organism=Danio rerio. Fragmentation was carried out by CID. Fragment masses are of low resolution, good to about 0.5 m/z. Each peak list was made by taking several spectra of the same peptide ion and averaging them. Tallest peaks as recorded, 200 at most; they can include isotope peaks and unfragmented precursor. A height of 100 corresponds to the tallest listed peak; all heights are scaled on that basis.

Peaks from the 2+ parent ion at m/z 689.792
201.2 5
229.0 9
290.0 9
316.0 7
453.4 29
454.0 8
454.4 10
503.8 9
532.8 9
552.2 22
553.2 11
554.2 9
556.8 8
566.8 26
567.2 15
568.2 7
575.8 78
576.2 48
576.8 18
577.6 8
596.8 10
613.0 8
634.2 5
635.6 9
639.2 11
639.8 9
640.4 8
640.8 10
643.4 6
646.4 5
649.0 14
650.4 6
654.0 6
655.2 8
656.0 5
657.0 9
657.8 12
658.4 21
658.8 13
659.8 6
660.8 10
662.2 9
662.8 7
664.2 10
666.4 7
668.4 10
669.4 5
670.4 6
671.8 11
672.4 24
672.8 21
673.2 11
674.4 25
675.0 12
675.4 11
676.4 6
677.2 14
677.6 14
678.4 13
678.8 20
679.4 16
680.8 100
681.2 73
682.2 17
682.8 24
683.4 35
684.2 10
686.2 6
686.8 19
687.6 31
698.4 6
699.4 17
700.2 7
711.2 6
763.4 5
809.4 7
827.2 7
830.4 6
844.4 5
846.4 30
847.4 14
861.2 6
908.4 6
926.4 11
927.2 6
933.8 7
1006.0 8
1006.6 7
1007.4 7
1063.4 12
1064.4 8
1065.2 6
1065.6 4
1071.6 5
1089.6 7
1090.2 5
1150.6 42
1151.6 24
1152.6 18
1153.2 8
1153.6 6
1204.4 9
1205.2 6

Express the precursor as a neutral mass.
That works out to 1377.569 Da: (m/z − 1.00728) × 2.

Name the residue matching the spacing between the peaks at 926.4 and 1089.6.
The residue mass of tyrosine (Y) is 163.1, which matches the gap of 163.2.

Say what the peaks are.
y3	453.4
y4	552.2
y5	699.4
y6	846.4
y7	1006.6
y7++	503.8
y8	1063.4
y9	1150.6
y9++	575.8
b2	229.0
b7	827.2
b8	926.4
b9	1089.6
b10	1204.4
b7-H2O	809.4
b8-H2O	908.4
b9-H2O	1071.6
a2	201.2
p-H2O++	680.8
y4 M+1	553.2
y6 M+1	847.4
y8 M+1	1064.4
y9 M+1	1151.6

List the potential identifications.
1. VESGC(cam)FM(ox)VYDR: 99%

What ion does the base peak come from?
The signal at m/z 680.8 is annotated p-H2O++: the whole peptide after loss of water.

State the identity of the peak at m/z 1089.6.
The ion observed at m/z 1089.6 is b9. It represents the first 9 residues (VESGCFMVY), charge 1+.

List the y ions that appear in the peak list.
y3, y4, y5, y6, y7, y8 and y9.